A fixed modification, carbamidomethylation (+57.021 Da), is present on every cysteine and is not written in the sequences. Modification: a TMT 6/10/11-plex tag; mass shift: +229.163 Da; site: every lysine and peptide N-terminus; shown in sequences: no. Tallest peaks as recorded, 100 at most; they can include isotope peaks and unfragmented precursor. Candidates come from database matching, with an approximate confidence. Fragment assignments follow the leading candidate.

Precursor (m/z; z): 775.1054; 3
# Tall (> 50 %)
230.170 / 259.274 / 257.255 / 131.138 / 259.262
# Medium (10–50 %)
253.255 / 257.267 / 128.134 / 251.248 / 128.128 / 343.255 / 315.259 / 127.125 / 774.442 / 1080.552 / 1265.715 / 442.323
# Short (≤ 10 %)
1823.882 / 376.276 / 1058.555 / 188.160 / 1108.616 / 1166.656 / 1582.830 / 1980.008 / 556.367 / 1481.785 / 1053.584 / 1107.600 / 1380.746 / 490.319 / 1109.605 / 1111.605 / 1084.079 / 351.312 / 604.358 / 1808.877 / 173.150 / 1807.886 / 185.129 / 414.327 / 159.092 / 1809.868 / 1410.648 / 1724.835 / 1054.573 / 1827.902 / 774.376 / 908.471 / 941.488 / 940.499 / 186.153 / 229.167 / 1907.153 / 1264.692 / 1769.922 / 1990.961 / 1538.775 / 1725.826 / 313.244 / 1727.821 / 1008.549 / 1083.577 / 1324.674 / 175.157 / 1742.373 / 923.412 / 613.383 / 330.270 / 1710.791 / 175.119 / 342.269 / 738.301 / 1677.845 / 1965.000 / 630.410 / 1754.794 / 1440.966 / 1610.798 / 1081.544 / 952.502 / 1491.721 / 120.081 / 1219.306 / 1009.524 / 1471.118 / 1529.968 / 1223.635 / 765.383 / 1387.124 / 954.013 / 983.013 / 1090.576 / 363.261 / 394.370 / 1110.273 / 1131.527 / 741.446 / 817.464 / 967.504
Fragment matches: none
Putative peptide: unassigned
Measured neutral mass: 2322.294 Da

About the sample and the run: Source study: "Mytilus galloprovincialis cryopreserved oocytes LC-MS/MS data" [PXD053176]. Sampled organism(s): Mytilus galloprovincialis. The sample: material: oocytes; multiplexed conditions: seawater control, DMSO 1.5 M, ethylene glycol 1.5 M, each cryoprotectant with flash freezing or monitored slow freezing; fraction: 6. The peptides result from digestion with trypsin. Data were collected on LTQ Orbitrap Elite.